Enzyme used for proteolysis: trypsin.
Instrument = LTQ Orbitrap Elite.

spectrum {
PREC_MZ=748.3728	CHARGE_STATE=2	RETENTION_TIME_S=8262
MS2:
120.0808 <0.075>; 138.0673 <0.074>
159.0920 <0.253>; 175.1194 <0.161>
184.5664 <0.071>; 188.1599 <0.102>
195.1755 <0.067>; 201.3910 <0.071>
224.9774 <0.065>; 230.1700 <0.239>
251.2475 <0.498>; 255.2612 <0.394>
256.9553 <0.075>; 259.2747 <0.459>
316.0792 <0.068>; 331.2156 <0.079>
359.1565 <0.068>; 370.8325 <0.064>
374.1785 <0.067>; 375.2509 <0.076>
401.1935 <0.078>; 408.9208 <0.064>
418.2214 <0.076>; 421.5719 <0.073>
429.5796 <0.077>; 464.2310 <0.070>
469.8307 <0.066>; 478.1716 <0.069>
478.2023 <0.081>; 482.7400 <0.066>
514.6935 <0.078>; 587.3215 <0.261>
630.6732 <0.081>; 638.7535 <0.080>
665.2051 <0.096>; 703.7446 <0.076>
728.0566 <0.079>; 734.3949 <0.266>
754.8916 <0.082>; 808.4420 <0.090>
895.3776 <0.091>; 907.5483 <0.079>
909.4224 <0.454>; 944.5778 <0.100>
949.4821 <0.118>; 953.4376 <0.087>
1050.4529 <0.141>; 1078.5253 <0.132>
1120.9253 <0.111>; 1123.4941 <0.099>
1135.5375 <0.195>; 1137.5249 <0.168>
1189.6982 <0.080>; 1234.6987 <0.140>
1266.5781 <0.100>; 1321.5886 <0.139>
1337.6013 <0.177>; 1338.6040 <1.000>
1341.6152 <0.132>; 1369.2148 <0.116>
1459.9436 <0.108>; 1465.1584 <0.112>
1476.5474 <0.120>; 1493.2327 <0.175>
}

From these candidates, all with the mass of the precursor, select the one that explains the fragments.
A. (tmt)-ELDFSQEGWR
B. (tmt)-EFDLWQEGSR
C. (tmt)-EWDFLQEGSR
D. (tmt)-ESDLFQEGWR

A, (tmt)-ELDFSQEGWR. b and y ions that find a matching peak: 9 for A, 3 for B, 2 for C and 6 for D.

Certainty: almost certain, 99%
Assigned peaks:
ion	m/z
y7	909.4224
b4	734.3949
b3	587.3215
immonium W	159.0920
tag ion	230.1700
b8	1135.5375
y9	1137.5249
y1	175.1194
b7	1078.5253
b6	949.4821
a1	331.2156
y3-17	401.1935
y3	418.2214
immonium F	120.0808